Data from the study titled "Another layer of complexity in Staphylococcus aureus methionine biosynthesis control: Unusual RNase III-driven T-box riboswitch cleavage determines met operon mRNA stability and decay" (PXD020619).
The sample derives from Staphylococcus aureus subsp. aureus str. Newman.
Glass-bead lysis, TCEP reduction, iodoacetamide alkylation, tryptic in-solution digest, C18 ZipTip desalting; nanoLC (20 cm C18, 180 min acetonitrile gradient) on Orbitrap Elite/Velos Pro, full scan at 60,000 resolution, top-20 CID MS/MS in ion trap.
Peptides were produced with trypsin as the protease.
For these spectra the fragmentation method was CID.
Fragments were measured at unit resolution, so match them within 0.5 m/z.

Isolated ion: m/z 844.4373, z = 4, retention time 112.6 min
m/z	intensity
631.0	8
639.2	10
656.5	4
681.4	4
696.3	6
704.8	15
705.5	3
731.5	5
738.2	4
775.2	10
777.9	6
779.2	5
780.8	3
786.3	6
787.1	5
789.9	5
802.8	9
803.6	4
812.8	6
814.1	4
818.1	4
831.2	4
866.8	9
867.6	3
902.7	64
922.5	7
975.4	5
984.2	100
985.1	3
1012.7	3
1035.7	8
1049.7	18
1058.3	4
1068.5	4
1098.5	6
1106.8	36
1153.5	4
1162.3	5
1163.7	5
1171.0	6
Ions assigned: 802.8 y14++, 866.8 y15++ +E, 902.7 y16++ +A, 984.2 y17++ +Y, 1049.7 y18++ +M, 1106.8 y19++ +N, 922.5 b8+, 1035.7 b9+ +I, 1163.7 b10+ +Q, 639.2 b11++ +N, 704.8 b12++ +M
Match: K(+8)LNEINSDIQNMYAENQGLLETDK(+8)TIIDK(+8)
Posterior probability: 0.65
Other possibilities: K(+8)INEINSDIQNMYAENQGLLETDK(+8)TIIDK(+8), 0.25
Measured neutral mass: 3373.720 Da